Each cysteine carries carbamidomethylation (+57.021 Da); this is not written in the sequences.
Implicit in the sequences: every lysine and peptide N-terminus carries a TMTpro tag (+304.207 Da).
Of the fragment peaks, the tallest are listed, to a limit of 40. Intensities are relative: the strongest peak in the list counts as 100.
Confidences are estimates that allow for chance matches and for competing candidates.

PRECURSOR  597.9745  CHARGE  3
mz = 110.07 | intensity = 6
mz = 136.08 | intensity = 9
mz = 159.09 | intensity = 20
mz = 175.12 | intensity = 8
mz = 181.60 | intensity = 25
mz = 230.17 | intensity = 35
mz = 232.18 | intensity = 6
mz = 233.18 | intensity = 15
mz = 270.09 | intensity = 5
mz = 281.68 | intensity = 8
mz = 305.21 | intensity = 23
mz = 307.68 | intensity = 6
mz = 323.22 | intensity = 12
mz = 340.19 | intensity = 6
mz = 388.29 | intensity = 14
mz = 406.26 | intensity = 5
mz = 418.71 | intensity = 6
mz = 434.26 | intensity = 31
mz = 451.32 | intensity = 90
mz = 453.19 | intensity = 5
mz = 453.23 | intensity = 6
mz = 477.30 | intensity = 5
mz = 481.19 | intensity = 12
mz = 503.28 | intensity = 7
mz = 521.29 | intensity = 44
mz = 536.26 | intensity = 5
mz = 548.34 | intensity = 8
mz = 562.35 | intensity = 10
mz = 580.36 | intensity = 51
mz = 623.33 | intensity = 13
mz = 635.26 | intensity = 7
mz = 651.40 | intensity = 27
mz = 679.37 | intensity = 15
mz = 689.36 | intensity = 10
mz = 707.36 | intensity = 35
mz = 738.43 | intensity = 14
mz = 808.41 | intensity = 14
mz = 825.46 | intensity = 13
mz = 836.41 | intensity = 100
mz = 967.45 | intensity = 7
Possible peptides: {"ESWEMSSAEK": "99%"}
Modifications: only the fixed ones
Elemental formula: C65[13C]14H124N14[15N]4O26S
Monoisotopic mass: 1790.9006 Da
Explained intensity: 71%
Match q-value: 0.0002
Protein: Peptidyl-prolyl cis-trans isomerase FKBP4 (Fkbp4, P30416)
Order taken from the database: none
Marked peaks:
b(4): 836.41
y(1): 451.32
y(2): 580.36
b(2): 521.29
b(3): 707.36
b(1): 434.26
y(3): 651.40
intact tag: 305.21
immonium W: 159.09
a(3): 679.37
y(4): 738.43
a(4): 808.41
y(5): 825.46
y(2)-H2O: 562.35
b(3)-H2O: 689.36
y(2)-H2O++: 281.68
b(2)-H2O: 503.28
b(5): 967.45
a(1): 406.26

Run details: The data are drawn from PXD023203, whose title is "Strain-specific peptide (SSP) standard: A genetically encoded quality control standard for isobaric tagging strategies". The sample originates from Mus musculus. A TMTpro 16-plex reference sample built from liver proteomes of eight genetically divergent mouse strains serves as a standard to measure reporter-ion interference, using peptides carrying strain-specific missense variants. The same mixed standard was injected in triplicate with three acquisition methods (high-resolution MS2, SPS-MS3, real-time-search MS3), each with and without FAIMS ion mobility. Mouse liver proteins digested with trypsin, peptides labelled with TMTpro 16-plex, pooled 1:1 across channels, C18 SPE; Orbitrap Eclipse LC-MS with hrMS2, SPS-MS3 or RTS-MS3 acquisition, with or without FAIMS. The protease used was trypsin. These are HCD spectra acquired on Orbitrap Eclipse.